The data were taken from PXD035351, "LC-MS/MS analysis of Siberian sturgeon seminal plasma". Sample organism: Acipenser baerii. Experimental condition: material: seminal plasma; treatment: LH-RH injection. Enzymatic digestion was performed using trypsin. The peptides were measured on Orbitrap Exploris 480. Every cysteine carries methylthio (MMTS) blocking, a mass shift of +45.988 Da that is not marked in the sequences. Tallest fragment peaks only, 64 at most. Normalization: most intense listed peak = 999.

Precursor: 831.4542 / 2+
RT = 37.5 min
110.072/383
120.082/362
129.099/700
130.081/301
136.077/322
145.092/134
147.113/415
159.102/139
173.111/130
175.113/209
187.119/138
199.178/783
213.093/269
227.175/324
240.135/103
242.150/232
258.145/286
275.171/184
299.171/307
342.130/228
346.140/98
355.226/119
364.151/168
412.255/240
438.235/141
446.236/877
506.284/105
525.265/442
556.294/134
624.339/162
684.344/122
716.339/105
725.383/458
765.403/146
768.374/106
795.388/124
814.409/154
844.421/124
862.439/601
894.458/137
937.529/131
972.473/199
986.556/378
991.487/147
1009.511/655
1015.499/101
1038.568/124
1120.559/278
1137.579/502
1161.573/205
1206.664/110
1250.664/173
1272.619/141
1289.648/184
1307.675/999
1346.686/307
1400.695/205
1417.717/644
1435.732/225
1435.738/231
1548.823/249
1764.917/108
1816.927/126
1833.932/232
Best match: ILQGLQFHTVSYQK
Reliability: secure, 99%
PTMs: none; Precursor error: +0.1 ppm; Bond coverage: 13 of 13; Precursor neutral mass: 1660.894 Da
Matched peaks: Imm-H (110.072) | Imm-F (120.082) | Imm-Y (136.077) | y(1) (147.113) | a(2) (199.178) | b(2) (227.175) | int. LQ (242.150) | y(2)-NH3 (258.145) | y(2) (275.171) | int. LQG (299.171) | b(4) (412.255) | y(3) (438.235) | y(4) (525.265) | y(5) (624.339) | y(6) (725.383) | y(7)-H2O (844.421) | y(7) (862.439) | b(8) (937.529) | y(8)-H2O (991.487) | y(8) (1009.511) | b(9) (1038.568) | y(9)-NH3 (1120.559) | y(9) (1137.579) | b(11)-H2O (1206.664) | y(10) (1250.664) | y(11)-H2O (1289.648) | y(11) (1307.675) | y(12)-H2O (1417.717) | y(12) (1435.732) | y(13) (1548.823)